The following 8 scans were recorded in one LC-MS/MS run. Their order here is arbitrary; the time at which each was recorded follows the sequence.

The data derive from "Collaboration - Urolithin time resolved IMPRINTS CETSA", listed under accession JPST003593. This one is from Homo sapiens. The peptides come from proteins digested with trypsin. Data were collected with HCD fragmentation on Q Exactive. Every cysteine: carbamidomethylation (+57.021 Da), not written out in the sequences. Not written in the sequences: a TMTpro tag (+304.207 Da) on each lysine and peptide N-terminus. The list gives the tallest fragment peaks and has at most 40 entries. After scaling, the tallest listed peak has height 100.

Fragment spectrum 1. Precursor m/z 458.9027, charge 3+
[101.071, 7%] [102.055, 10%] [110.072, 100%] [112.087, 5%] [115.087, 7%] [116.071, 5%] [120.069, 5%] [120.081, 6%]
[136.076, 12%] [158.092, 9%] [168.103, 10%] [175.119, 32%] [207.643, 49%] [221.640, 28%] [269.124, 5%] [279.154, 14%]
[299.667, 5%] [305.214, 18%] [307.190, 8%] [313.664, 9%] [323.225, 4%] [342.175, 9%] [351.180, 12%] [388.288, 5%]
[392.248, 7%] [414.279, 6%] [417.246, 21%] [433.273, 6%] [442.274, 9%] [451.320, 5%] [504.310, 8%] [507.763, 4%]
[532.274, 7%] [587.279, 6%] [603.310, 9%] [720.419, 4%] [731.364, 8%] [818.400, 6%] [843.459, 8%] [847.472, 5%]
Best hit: HDSGAADLER
Estimated confidence: 99%
Annotated peaks: y(1) at 175.12, y(3) at 417.25, y(4) at 532.27, y(5) at 603.31, y(7) at 731.36, y(8) at 818.40, b(1) at 442.27, b(1)^2 at 221.64, b(2)^2 at 279.15, b(4)^2 at 351.18, y(1)-NH3 at 158.09, b(3)-H2O^2 at 313.66, b(4)-H2O^2 at 342.18, a(1) at 414.28, imm. E at 102.06, imm. H at 110.07, imm. R-NH3 at 112.09, whole tag at 305.21
Retention time: 23.0 min

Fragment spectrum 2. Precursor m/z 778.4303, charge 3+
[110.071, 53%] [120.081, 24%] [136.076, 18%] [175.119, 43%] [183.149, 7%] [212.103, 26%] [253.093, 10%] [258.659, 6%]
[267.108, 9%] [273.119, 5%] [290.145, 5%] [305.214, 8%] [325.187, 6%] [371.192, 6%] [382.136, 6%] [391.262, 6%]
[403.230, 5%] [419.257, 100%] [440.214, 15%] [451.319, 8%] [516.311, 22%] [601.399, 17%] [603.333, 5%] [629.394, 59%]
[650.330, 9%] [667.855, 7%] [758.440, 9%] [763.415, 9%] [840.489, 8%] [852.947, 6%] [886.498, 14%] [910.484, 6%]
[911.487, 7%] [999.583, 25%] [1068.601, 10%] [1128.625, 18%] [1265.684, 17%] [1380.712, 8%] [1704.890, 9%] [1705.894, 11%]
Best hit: NPLPNIDHELQELLIDR
Estimated confidence: 99%
Annotated peaks: y(1) at 175.12, y(2) at 290.15, y(3) at 403.23, y(4)^2 at 258.66, y(6) at 758.44, y(7) at 886.50, y(8) at 999.58, y(9) at 1128.63, y(10) at 1265.68, y(11) at 1380.71, b(1) at 419.26, b(2) at 516.31, b(3) at 629.39, b(5) at 840.49, b(7) at 1068.60, b(8)^2 at 603.33, b(9)^2 at 667.86, b(12) at 1704.89, b(12)^2 at 852.95, y(2)-NH3 at 273.12, a(1) at 391.26, a(3) at 601.40, PN internal at 212.10, DH internal at 253.09, HE internal at 267.11, LPN internal at 325.19, ELQ internal at 371.19, DHE internal at 382.14, PNID internal at 440.21, imm. H at 110.07, whole tag at 305.21, b(12) M+1 at 1705.89
Retention time: 68.8 min

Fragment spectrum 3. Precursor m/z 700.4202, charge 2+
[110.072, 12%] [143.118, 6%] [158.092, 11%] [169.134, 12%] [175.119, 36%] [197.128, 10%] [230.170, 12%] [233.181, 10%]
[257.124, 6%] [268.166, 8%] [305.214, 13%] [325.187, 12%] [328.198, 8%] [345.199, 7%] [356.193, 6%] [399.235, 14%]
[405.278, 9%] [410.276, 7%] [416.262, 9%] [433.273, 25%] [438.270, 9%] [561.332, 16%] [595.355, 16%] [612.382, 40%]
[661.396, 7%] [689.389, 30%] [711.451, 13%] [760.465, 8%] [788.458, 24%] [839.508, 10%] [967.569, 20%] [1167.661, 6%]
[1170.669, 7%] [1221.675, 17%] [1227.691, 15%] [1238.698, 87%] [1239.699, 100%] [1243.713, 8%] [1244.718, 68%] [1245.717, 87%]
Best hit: QQQVPVAGIR
Estimated confidence: 99%
Annotated peaks: y(1) at 175.12, y(4) at 416.26, y(6) at 612.38, y(7) at 711.45, y(8) at 839.51, y(9) at 967.57, b(1) at 433.27, b(2) at 561.33, b(3) at 689.39, b(4) at 788.46, y(1)-NH3 at 158.09, y(3)-NH3 at 328.20, y(4)-NH3 at 399.24, y(6)-NH3 at 595.36, a(1) at 405.28, a(3) at 661.40, a(4) at 760.47, PVA internal at 268.17, QVP internal at 325.19, QQV internal at 356.19, PVAGI internal at 438.27, whole tag at 305.21
Retention time: 37.2 min

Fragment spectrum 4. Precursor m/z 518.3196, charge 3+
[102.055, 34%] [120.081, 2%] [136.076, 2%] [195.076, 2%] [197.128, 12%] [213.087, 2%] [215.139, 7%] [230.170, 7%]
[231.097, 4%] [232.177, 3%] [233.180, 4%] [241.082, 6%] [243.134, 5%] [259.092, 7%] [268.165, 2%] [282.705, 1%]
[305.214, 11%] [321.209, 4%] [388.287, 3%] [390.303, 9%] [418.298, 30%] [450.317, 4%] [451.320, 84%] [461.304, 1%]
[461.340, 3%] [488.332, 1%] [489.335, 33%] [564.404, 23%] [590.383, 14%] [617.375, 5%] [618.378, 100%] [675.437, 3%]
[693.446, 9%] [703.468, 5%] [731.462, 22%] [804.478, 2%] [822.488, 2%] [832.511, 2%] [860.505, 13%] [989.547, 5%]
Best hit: LAEIEEIK
Estimated confidence: 99%
Annotated peaks: y(1) at 451.32, y(2) at 564.40, y(2)^2 at 282.71, y(3) at 693.45, y(4) at 822.49, b(1) at 418.30, b(2) at 489.34, b(3) at 618.38, b(4) at 731.46, b(5) at 860.51, b(6) at 989.55, y(3)-H2O at 675.44, y(4)-H2O at 804.48, a(1) at 390.30, a(2) at 461.34, a(3) at 590.38, a(4) at 703.47, a(5) at 832.51, EI-CO internal at 215.14, EE-CO internal at 231.10, EE-H2O internal at 241.08, EI internal at 243.13, EE internal at 259.09, imm. E at 102.06, whole tag at 305.21
Retention time: 53.4 min

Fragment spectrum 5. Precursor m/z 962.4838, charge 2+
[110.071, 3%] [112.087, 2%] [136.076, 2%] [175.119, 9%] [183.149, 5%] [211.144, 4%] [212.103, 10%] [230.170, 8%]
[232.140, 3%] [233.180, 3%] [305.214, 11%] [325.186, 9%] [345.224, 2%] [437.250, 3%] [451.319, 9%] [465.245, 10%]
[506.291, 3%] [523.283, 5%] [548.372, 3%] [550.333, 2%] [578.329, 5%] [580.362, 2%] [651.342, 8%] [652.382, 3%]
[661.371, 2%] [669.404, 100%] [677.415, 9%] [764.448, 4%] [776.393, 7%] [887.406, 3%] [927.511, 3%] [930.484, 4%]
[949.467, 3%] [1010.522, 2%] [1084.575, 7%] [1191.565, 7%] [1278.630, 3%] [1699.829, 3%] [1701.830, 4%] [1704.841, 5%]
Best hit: CLM[Oxidation]DQATDPNILGR
Estimated confidence: 99%
Annotated peaks: y(1) at 175.12, y(2) at 232.14, y(3) at 345.22, y(6) at 669.40, y(10) at 1084.58, b(1) at 465.25, b(2) at 578.33, y(6)-NH3 at 652.38, b(3)-CH4SO at 661.37, b(4)-CH4SO at 776.39, b(8)-CH4SO at 1191.57, a(1) at 437.25, a(2) at 550.33, prec-CH4SO^2 at 930.48, PN internal at 212.10, PNI internal at 325.19, imm. R-NH3 at 112.09, whole tag at 305.21
Retention time: 46.9 min

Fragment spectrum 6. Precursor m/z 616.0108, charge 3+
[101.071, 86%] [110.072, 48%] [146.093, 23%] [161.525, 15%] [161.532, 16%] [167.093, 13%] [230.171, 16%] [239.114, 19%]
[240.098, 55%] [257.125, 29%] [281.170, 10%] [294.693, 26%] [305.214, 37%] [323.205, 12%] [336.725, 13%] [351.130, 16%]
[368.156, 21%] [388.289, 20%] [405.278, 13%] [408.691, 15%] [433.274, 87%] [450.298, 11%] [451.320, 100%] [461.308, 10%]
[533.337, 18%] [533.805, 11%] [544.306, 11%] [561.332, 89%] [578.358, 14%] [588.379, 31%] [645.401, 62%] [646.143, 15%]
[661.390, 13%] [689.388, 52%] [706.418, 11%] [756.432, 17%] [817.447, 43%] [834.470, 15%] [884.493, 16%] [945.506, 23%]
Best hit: QQQQQQQGHK
Estimated confidence: 99%
Annotated peaks: y(1) at 451.32, y(2) at 588.38, y(2)^2 at 294.69, y(3) at 645.40, y(3)^2 at 323.21, b(1) at 433.27, b(2) at 561.33, b(3) at 689.39, b(4) at 817.45, b(5) at 945.51, y(4)-NH3 at 756.43, y(5)-NH3 at 884.49, b(2)-NH3 at 544.31, a(1) at 405.28, a(2) at 533.34, a(3) at 661.39, QQ internal at 257.13, imm. Q at 101.07, imm. H at 110.07, whole tag at 305.21
Retention time: 18.6 min

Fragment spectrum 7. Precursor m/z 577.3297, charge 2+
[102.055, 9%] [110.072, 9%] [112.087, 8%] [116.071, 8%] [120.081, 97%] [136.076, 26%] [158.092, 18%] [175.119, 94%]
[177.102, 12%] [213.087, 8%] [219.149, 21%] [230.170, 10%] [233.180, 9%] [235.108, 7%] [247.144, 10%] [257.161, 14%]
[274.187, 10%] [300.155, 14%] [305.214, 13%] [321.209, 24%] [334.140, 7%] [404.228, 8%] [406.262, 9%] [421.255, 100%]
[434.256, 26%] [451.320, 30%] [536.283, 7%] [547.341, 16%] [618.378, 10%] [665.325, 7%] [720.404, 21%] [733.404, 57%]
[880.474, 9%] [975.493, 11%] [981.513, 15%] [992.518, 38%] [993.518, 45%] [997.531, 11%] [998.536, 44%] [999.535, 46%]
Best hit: ELADFVR
Estimated confidence: 99%
Annotated peaks: y(1) at 175.12, y(2) at 274.19, y(3) at 421.26, y(4) at 536.28, y(6) at 720.40, b(1) at 434.26, b(2) at 547.34, b(3) at 618.38, b(4) at 733.40, b(5) at 880.47, y(1)-NH3 at 158.09, y(2)-NH3 at 257.16, y(3)-NH3 at 404.23, a(1) at 406.26, FV-CO internal at 219.15, FV internal at 247.14, LAD internal at 300.16, ADF internal at 334.14, imm. E at 102.06, imm. R-NH3 at 112.09, imm. F at 120.08, whole tag at 305.21
Retention time: 49.0 min

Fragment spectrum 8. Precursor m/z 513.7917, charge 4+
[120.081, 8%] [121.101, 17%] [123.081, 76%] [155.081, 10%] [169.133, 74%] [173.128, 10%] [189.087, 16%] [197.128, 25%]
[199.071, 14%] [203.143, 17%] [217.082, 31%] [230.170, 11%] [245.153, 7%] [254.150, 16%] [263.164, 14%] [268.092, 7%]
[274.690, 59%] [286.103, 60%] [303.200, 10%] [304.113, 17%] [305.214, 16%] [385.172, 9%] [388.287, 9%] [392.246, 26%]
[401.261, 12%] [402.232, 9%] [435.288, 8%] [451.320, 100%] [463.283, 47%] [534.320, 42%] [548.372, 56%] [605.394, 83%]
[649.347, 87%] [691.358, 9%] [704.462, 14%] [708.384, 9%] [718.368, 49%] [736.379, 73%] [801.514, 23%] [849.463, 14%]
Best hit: SAADSISESVPVGPK
Estimated confidence: 99%
Annotated peaks: y(1) at 451.32, y(2) at 548.37, y(2)^2 at 274.69, y(3) at 605.39, y(3)^2 at 303.20, y(4) at 704.46, y(5) at 801.51, y(5)^2 at 401.26, b(1) at 392.25, b(2) at 463.28, b(3) at 534.32, b(4) at 649.35, b(5) at 736.38, b(6) at 849.46, b(5)-H2O at 718.37, a(2) at 435.29, a(5) at 708.38, GP internal at 155.08, VP-CO internal at 169.13, SE-CO internal at 189.09, VP internal at 197.13, SE-H2O internal at 199.07, SE internal at 217.08, PVG internal at 254.15, SES-H2O internal at 286.10, SES internal at 304.11, whole tag at 305.21
Retention time: 47.5 min